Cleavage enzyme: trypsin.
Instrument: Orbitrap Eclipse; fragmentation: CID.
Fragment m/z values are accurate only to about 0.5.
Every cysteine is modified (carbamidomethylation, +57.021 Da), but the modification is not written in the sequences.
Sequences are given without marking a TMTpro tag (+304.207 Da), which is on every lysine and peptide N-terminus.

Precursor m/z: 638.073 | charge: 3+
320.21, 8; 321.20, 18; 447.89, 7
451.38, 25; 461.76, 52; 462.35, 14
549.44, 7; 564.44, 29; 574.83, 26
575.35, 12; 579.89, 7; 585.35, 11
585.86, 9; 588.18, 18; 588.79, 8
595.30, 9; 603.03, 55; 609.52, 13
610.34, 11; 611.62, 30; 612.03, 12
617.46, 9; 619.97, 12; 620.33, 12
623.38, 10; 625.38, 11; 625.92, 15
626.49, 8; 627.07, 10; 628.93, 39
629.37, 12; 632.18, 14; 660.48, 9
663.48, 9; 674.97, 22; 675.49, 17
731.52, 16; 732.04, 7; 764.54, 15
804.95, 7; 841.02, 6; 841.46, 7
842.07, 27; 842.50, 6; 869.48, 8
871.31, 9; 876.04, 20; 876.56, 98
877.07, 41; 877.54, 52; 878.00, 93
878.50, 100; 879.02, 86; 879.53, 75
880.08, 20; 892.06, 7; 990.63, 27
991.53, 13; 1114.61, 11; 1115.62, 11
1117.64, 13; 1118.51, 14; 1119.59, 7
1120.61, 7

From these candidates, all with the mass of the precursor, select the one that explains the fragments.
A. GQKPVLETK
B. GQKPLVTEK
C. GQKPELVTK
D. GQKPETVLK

D.

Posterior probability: 99%
Ion assignments: 451.38 y1; 461.76 b3++; 564.44 y2; 574.83 b5++; 625.38 b6++; 632.18 precursor-H2O+++; 663.48 y3; 674.97 b7++; 731.52 b8++; 764.54 y4; 990.63 y6; 991.53 y6 M+1